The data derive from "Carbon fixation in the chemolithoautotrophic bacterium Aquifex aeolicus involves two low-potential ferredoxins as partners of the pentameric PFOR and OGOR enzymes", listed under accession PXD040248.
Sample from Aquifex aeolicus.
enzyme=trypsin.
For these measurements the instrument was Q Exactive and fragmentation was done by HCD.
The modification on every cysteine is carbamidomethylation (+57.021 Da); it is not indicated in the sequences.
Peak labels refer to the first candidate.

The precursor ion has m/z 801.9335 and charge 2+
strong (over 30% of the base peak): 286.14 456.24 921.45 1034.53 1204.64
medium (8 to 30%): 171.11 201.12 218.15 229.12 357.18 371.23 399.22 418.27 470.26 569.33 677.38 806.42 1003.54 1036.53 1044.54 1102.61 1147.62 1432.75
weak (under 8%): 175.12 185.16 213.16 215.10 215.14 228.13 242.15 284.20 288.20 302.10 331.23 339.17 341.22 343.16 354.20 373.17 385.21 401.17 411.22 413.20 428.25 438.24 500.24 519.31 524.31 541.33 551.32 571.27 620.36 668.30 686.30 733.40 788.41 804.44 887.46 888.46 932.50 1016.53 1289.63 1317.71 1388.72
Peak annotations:
218.15: y2
331.23: y3
418.27: y4
519.31: y5
620.36: y6
677.38: y7
806.42: y8
921.45: y9
1034.53: y10
1147.62: y11
1204.64: y12
1317.71: y13
1432.75: y14
171.11: b2
286.14: b3
399.22: b4
456.24: b5
569.33: b6
201.12: y2-NH3
788.41: y8-H2O
438.24: b5-H2O
551.32: b6-H2O
371.23: a4
428.25: a5
541.33: a6
215.10: internal VD
229.12: internal DL
284.20: internal LGI
302.10: internal DEG
385.21: internal VDLG
Interpretation: AVDLGIIDEGTTSIAK
ID confidence: 99%
Calculated monoisotopic mass: 1601.8512 Da; Share of listed intensity explained: 75%; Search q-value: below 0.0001; Source protein: prephenate dehydrogenase (tyrA, O67636); Location: 71-86; Order not fixed by the main ion series: A1-V2, A15-K16